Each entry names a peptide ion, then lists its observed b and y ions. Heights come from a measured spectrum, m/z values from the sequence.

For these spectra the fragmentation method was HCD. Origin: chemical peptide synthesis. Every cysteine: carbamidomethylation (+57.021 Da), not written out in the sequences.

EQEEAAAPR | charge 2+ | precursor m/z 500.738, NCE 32
175.119 25 y(1)
258.108 19 b(2)
272.172 66 y(2)
343.209 60 y(3)
414.246 79 y(4)
485.283 83 y(5)
614.326 70 y(6)
743.368 100 y(7)

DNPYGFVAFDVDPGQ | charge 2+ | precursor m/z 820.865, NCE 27
147.076 28 y(1)
204.098 10 y(2)
230.077 5 b(2)
301.151 100 y(3)
327.130 4 b(3)
416.178 23 y(4)
490.193 3 b(4)
515.246 3 y(5)
547.215 6 b(5)
630.273 6 y(6)
694.283 18 b(6)
777.341 8 y(7)
793.352 17 b(7)
848.378 8 y(8)
864.389 12 b(8)
1011.457 7 b(9)
1126.484 4 b(10)
1151.537 2 y(11)
1225.552 4 b(11)
1340.579 3 b(12)

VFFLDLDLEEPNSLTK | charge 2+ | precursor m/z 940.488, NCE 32
147.113 18 y(1)
247.144 100 b(2)
394.213 42 b(3)
659.372 93 y(6)
788.415 24 y(7)
917.457 33 y(8)
1030.542 31 y(9)
1145.568 33 y(10)
1258.652 19 y(11)
1373.679 48 y(12)
1486.764 15 y(13)

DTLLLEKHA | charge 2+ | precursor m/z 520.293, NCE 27
217.082 49 b(2)
227.114 42 y(2)
299.171 2 y(5)^2+
330.166 58 b(3)
355.209 24 y(3)
355.713 15 y(6)^2+
412.255 65 y(7)^2+
443.250 33 b(4)
462.779 35 y(8)^2+
475.769 27 b(8)^2+
484.251 38 y(4)
556.334 9 b(5)
597.336 100 y(5)
685.377 6 b(6)
710.420 89 y(6)
813.472 1 b(7)
823.504 30 y(7)

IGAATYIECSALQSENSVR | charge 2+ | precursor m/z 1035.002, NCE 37
171.113 39 b(2)
175.119 48 y(1)
242.150 51 b(3)
274.187 11 y(2)
313.187 11 b(4)
361.219 13 y(3)
475.262 32 y(4)
577.298 11 b(6)
604.305 10 y(5)
691.337 41 y(6)
819.396 32 y(7)
932.480 36 y(8)
1003.517 29 y(9)
1090.549 40 y(10)
1250.579 75 y(11)
1379.622 100 y(12)
1492.706 63 y(13)
1655.769 24 y(14)
1756.817 10 y(15)

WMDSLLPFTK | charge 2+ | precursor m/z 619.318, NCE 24
147.113 2 y(1)
248.160 3 y(2)
318.127 22 b(2)
395.229 1 y(3)
433.154 7 b(3)
492.282 48 y(4)
520.186 2 b(4)
526.278 1 y(9)^2+
605.366 22 y(5)
633.270 4 b(5)
718.450 7 y(6)
746.354 6 b(6)
805.482 17 y(7)
920.509 100 y(8)
990.475 1 b(8)
1051.549 23 y(9)
1091.523 1 b(9)